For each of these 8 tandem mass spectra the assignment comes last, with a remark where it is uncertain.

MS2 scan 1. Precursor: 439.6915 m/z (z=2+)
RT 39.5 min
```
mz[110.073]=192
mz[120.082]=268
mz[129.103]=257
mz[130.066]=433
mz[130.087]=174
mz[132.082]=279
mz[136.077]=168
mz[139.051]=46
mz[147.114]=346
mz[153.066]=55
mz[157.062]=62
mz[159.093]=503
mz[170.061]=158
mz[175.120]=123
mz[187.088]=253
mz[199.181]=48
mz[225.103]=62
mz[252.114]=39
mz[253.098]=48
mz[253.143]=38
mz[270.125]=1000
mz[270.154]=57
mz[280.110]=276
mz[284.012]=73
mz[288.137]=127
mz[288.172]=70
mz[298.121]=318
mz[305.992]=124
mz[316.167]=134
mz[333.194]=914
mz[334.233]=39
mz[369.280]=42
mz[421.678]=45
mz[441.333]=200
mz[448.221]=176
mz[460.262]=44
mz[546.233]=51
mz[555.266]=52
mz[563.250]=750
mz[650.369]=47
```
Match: EWDDWK
Match confidence: good
Elemental formula: C41H51N9O13; Intensity explained: 46%; Measured neutral mass: 877.368 Da
Identified fragments:
```
mz[110.073]=192 = none
mz[120.082]=268 = none
mz[129.103]=257 = y1-H2O
mz[130.066]=433 = none
mz[130.087]=174 = y1-NH3
mz[132.082]=279 = none
mz[136.077]=168 = none
mz[139.051]=46 = none
mz[147.114]=346 = y1
mz[153.066]=55 = none
mz[157.062]=62 = none
mz[159.093]=503 = imm. W
mz[170.061]=158 = none
mz[175.120]=123 = none
mz[187.088]=253 = none
mz[199.181]=48 = none
mz[225.103]=62 = none
mz[252.114]=39 = none
mz[253.098]=48 = none
mz[253.143]=38 = none
mz[270.125]=1000 = none
mz[270.154]=57 = none
mz[280.110]=276 = none
mz[284.012]=73 = none
mz[288.137]=127 = a2
mz[288.172]=70 = none
mz[298.121]=318 = b2-H2O
mz[305.992]=124 = none
mz[316.167]=134 = y2-NH3
mz[333.194]=914 = y2
mz[334.233]=39 = none
mz[369.280]=42 = none
mz[421.678]=45 = none
mz[441.333]=200 = none
mz[448.221]=176 = y3
mz[460.262]=44 = none
mz[546.233]=51 = none
mz[555.266]=52 = none
mz[563.250]=750 = y4
mz[650.369]=47 = none
```

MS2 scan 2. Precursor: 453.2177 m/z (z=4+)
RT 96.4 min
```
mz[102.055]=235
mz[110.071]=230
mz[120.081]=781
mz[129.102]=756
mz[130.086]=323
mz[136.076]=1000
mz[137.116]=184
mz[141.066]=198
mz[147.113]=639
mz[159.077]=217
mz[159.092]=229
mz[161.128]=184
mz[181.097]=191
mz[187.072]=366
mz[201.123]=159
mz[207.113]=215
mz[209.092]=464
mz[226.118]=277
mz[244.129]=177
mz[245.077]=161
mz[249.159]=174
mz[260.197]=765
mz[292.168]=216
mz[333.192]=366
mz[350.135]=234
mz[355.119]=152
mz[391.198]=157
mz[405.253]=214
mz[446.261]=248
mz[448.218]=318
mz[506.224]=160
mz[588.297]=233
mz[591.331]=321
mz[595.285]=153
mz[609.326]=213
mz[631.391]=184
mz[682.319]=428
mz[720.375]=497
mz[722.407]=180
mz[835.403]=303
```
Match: DKFN[+0.9840]EC[+57.0215]GHVLYADIK
Match confidence: firm
Elemental formula: C80H120N20O26S; Intensity explained: 60%; Protein's organism: Homo sapiens; Measured neutral mass: 1808.842 Da
Identified fragments:
```
mz[102.055]=235 = imm. E
mz[110.071]=230 = imm. H
mz[120.081]=781 = imm. F
mz[129.102]=756 = y1-H2O
mz[130.086]=323 = y1-NH3
mz[136.076]=1000 = imm. Y
mz[137.116]=184 = none
mz[141.066]=198 = none
mz[147.113]=639 = y1
mz[159.077]=217 = AD-CO internal
mz[159.092]=229 = none
mz[161.128]=184 = none
mz[181.097]=191 = none
mz[187.072]=366 = AD internal
mz[201.123]=159 = none
mz[207.113]=215 = none
mz[209.092]=464 = none
mz[226.118]=277 = b2-H2O
mz[244.129]=177 = b2
mz[245.077]=161 = N[+0.9840]E internal
mz[249.159]=174 = none
mz[260.197]=765 = y2
mz[292.168]=216 = none
mz[333.192]=366 = none
mz[350.135]=234 = YAD internal
mz[355.119]=152 = C[+57.0215]GH internal
mz[391.198]=157 = b3
mz[405.253]=214 = none
mz[446.261]=248 = y4
mz[448.218]=318 = none
mz[506.224]=160 = b4
mz[588.297]=233 = y10(2+)
mz[591.331]=321 = none
mz[595.285]=153 = none
mz[609.326]=213 = y5
mz[631.391]=184 = none
mz[682.319]=428 = none
mz[720.375]=497 = none
mz[722.407]=180 = y6
mz[835.403]=303 = none
```

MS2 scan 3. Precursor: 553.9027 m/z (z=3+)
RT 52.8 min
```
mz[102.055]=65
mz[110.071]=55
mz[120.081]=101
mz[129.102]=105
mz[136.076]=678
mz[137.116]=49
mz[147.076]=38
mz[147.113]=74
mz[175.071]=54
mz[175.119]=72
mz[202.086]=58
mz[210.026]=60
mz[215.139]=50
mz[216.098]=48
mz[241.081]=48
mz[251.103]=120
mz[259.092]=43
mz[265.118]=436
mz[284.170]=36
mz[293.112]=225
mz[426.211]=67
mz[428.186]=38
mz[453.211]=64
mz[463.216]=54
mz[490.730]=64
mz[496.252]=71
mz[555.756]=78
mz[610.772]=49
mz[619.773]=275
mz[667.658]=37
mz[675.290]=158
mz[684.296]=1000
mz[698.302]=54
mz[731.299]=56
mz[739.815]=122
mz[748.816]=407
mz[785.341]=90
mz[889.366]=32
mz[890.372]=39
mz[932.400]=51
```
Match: YEEEEEQSRSMSR
Match confidence: firm
Elemental formula: C65H102N20O29S; Intensity explained: 72%; Protein's organism: Homo sapiens; Measured neutral mass: 1658.686 Da
Identified fragments:
```
mz[102.055]=65 = imm. E
mz[110.071]=55 = none
mz[120.081]=101 = none
mz[129.102]=105 = none
mz[136.076]=678 = imm. Y
mz[137.116]=49 = none
mz[147.076]=38 = none
mz[147.113]=74 = none
mz[175.071]=54 = none
mz[175.119]=72 = y1
mz[202.086]=58 = none
mz[210.026]=60 = none
mz[215.139]=50 = none
mz[216.098]=48 = QS internal
mz[241.081]=48 = EE-H2O internal
mz[251.103]=120 = none
mz[259.092]=43 = EE internal
mz[265.118]=436 = a2
mz[284.170]=36 = none
mz[293.112]=225 = b2
mz[426.211]=67 = y7(2+)
mz[428.186]=38 = none
mz[453.211]=64 = none
mz[463.216]=54 = none
mz[490.730]=64 = y8(2+)
mz[496.252]=71 = none
mz[555.756]=78 = none
mz[610.772]=49 = y10-H2O(2+)
mz[619.773]=275 = y10(2+)
mz[667.658]=37 = none
mz[675.290]=158 = y11-H2O(2+)
mz[684.296]=1000 = y11(2+)
mz[698.302]=54 = none
mz[731.299]=56 = none
mz[739.815]=122 = y12-H2O(2+)
mz[748.816]=407 = y12(2+)
mz[785.341]=90 = none
mz[889.366]=32 = none
mz[890.372]=39 = none
mz[932.400]=51 = none
```

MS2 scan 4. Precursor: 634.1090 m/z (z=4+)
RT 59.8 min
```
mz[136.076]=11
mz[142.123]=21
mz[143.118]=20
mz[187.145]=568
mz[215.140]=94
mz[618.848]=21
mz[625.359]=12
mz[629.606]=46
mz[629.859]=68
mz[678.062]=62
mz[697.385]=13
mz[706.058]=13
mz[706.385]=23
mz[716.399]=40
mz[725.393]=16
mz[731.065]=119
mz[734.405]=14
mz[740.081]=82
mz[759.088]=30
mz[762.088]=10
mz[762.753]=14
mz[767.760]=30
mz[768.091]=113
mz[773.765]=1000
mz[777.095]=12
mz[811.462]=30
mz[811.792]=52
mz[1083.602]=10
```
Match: TITADTFRKLFRVYSNFLRGK
Match confidence: good
Elemental formula: C117H185N33O30; Intensity explained: 82%; Protein's organism: Homo sapiens; Measured neutral mass: 2532.407 Da
Identified fragments:
```
mz[136.076]=11 = imm. Y
mz[142.123]=21 = none
mz[143.118]=20 = none
mz[187.145]=568 = a2
mz[215.140]=94 = b2
mz[618.848]=21 = none
mz[625.359]=12 = none
mz[629.606]=46 = precursor-H2O(4+)
mz[629.859]=68 = precursor-NH3(4+)
mz[678.062]=62 = y16(3+)
mz[697.385]=13 = none
mz[706.058]=13 = none
mz[706.385]=23 = none
mz[716.399]=40 = y17(3+)
mz[725.393]=16 = b18(3+)
mz[731.065]=119 = none
mz[734.405]=14 = none
mz[740.081]=82 = y18(3+)
mz[759.088]=30 = none
mz[762.088]=10 = none
mz[762.753]=14 = none
mz[767.760]=30 = none
mz[768.091]=113 = none
mz[773.765]=1000 = y19(3+)
mz[777.095]=12 = none
mz[811.462]=30 = y20(3+)
mz[811.792]=52 = y20(3+) iso1
mz[1083.602]=10 = y9
```

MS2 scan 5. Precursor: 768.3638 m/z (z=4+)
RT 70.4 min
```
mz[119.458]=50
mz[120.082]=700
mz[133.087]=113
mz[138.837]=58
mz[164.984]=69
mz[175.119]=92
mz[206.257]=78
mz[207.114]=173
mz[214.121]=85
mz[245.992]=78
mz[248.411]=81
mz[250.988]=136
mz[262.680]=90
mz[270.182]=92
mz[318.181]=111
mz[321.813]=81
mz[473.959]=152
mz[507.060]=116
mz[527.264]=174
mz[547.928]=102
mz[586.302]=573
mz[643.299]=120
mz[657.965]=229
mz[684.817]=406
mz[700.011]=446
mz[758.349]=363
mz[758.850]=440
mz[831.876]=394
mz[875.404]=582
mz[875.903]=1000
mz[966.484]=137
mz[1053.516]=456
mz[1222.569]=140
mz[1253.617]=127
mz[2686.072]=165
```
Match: VGIFLDMGM[+15.9949]QNVSFFDAESGSHVYTFR
Match confidence: tentative
Lower-ranked matches: VGIFLDM[+15.9949]GMQNVSFFDAESGSHVYTFR (tentative)
The site of the modification is ambiguous.
Measured neutral mass: 3069.426 Da
Identified fragments (first sequence):
```
mz[119.458]=50 = none
mz[120.082]=700 = imm. F
mz[133.087]=113 = none
mz[138.837]=58 = none
mz[164.984]=69 = none
mz[175.119]=92 = y1
mz[206.257]=78 = none
mz[207.114]=173 = none
mz[214.121]=85 = NV internal
mz[245.992]=78 = none
mz[248.411]=81 = none
mz[250.988]=136 = none
mz[262.680]=90 = none
mz[270.182]=92 = b3
mz[318.181]=111 = GIF internal
mz[321.813]=81 = none
mz[473.959]=152 = none
mz[507.060]=116 = none
mz[527.264]=174 = y9(2+)
mz[547.928]=102 = none
mz[586.302]=573 = y4
mz[643.299]=120 = none
mz[657.965]=229 = none
mz[684.817]=406 = y12(2+)
mz[700.011]=446 = none
mz[758.349]=363 = y13(2+)
mz[758.850]=440 = y13(2+) iso1
mz[831.876]=394 = y14(2+)
mz[875.404]=582 = y15(2+)
mz[875.903]=1000 = y15(2+) iso1
mz[966.484]=137 = y8
mz[1053.516]=456 = y9
mz[1222.569]=140 = b11
mz[1253.617]=127 = y11
mz[2686.072]=165 = none
```

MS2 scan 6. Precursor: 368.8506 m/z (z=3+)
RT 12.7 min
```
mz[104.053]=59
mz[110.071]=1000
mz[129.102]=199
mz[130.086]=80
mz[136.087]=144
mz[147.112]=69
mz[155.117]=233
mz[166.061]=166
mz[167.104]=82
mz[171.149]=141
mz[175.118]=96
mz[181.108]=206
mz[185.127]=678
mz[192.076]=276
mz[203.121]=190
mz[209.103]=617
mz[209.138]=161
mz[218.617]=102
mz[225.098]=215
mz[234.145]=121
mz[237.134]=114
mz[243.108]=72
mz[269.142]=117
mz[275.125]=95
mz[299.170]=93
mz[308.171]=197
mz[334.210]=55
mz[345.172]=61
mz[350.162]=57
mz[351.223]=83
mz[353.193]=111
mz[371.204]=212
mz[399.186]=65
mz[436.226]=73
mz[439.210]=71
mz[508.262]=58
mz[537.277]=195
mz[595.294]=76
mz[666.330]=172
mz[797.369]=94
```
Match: AHVMASHHSK
Match confidence: firm
Elemental formula: C46H73N17O13S; Intensity explained: 59%; Protein's organism: Homo sapiens; Measured neutral mass: 1103.530 Da
Identified fragments:
```
mz[104.053]=59 = imm. M
mz[110.071]=1000 = imm. H
mz[129.102]=199 = y1-H2O
mz[130.086]=80 = y1-NH3
mz[136.087]=144 = none
mz[147.112]=69 = y1
mz[155.117]=233 = none
mz[166.061]=166 = none
mz[167.104]=82 = none
mz[171.149]=141 = none
mz[175.118]=96 = none
mz[181.108]=206 = a2
mz[185.127]=678 = none
mz[192.076]=276 = none
mz[203.121]=190 = none
mz[209.103]=617 = b2
mz[209.138]=161 = HV-CO internal
mz[218.617]=102 = none
mz[225.098]=215 = SH internal
mz[234.145]=121 = y2
mz[237.134]=114 = HV internal
mz[243.108]=72 = none
mz[269.142]=117 = none
mz[275.125]=95 = HH internal
mz[299.170]=93 = none
mz[308.171]=197 = b3
mz[334.210]=55 = none
mz[345.172]=61 = y9(3+)
mz[350.162]=57 = none
mz[351.223]=83 = none
mz[353.193]=111 = y3-H2O
mz[371.204]=212 = y3
mz[399.186]=65 = y7(2+)
mz[436.226]=73 = none
mz[439.210]=71 = b4
mz[508.262]=58 = y4
mz[537.277]=195 = none
mz[595.294]=76 = y5
mz[666.330]=172 = y6
mz[797.369]=94 = y7
```

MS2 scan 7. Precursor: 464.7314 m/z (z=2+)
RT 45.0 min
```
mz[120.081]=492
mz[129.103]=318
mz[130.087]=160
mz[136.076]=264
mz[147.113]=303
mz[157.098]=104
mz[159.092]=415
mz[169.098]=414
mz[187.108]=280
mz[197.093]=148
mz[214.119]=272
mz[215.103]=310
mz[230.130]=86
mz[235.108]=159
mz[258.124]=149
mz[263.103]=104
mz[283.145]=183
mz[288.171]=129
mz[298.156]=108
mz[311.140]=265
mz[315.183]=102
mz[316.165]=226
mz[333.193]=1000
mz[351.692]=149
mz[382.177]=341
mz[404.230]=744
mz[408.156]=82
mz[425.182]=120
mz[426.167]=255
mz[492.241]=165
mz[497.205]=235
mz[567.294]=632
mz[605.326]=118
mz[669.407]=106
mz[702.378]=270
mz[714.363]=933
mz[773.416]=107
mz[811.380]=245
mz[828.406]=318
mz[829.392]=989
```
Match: VN[+0.9840]FYAWK
Match confidence: good
Elemental formula: C47H61N9O11; Intensity explained: 77%; Protein's organism: Homo sapiens; Measured neutral mass: 927.448 Da
Identified fragments:
```
mz[120.081]=492 = imm. F
mz[129.103]=318 = y1-H2O
mz[130.087]=160 = y1-NH3
mz[136.076]=264 = imm. Y
mz[147.113]=303 = y1
mz[157.098]=104 = none
mz[159.092]=415 = imm. W
mz[169.098]=414 = none
mz[187.108]=280 = a2
mz[197.093]=148 = b2-H2O
mz[214.119]=272 = none
mz[215.103]=310 = b2
mz[230.130]=86 = AW-CO internal
mz[235.108]=159 = YA internal
mz[258.124]=149 = AW internal
mz[263.103]=104 = N[+0.9840]F internal
mz[283.145]=183 = FY-CO internal
mz[288.171]=129 = none
mz[298.156]=108 = none
mz[311.140]=265 = FY internal
mz[315.183]=102 = y2-H2O
mz[316.165]=226 = y2-NH3
mz[333.193]=1000 = y2
mz[351.692]=149 = none
mz[382.177]=341 = FYA internal
mz[404.230]=744 = y3
mz[408.156]=82 = none
mz[425.182]=120 = none
mz[426.167]=255 = N[+0.9840]FY internal
mz[492.241]=165 = none
mz[497.205]=235 = N[+0.9840]FYA internal
mz[567.294]=632 = y4
mz[605.326]=118 = none
mz[669.407]=106 = none
mz[702.378]=270 = none
mz[714.363]=933 = y5
mz[773.416]=107 = none
mz[811.380]=245 = none
mz[828.406]=318 = none
mz[829.392]=989 = y6
```

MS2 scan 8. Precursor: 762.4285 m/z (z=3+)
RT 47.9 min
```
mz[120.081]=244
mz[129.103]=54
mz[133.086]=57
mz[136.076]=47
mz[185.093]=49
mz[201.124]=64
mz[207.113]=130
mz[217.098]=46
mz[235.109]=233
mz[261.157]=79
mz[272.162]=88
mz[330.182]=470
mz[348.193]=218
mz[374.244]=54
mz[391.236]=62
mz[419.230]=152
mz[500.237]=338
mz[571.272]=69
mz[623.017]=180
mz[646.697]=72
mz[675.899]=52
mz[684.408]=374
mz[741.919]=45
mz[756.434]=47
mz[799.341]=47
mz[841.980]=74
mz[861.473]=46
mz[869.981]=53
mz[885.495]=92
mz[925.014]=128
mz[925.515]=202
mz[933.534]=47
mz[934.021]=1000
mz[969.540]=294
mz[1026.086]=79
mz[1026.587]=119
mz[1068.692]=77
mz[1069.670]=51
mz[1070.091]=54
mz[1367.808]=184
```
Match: FSIAPSSLDPSN[+0.9840]RKPLTVLNK
Match confidence: firm
Elemental formula: C102H169N27O32; Intensity explained: 88%; Protein's organism: Homo sapiens; Measured neutral mass: 2284.264 Da
Identified fragments:
```
mz[120.081]=244 = imm. F
mz[129.103]=54 = y1-H2O
mz[133.086]=57 = none
mz[136.076]=47 = none
mz[185.093]=49 = PS internal
mz[201.124]=64 = SI internal
mz[207.113]=130 = a2
mz[217.098]=46 = b2-H2O
mz[235.109]=233 = b2
mz[261.157]=79 = y2
mz[272.162]=88 = SIA internal
mz[330.182]=470 = b3-H2O
mz[348.193]=218 = b3
mz[374.244]=54 = y3
mz[391.236]=62 = a4
mz[419.230]=152 = b4
mz[500.237]=338 = PSSLD internal
mz[571.272]=69 = none
mz[623.017]=180 = none
mz[646.697]=72 = y18(3+)
mz[675.899]=52 = y12-NH3(2+)
mz[684.408]=374 = y12(2+)
mz[741.919]=45 = y13(2+)
mz[756.434]=47 = none
mz[799.341]=47 = none
mz[841.980]=74 = y15(2+)
mz[861.473]=46 = none
mz[869.981]=53 = none
mz[885.495]=92 = y16(2+)
mz[925.014]=128 = y17-H2O(2+)
mz[925.515]=202 = y17-NH3(2+)
mz[933.534]=47 = none
mz[934.021]=1000 = y17(2+)
mz[969.540]=294 = y18(2+)
mz[1026.086]=79 = y19(2+)
mz[1026.587]=119 = y19(2+) iso1
mz[1068.692]=77 = y9
mz[1069.670]=51 = none
mz[1070.091]=54 = none
mz[1367.808]=184 = y12
```

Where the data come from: The sample was obtained from Homo sapiens. Protease: trypsin. Fragmentation technique: HCD.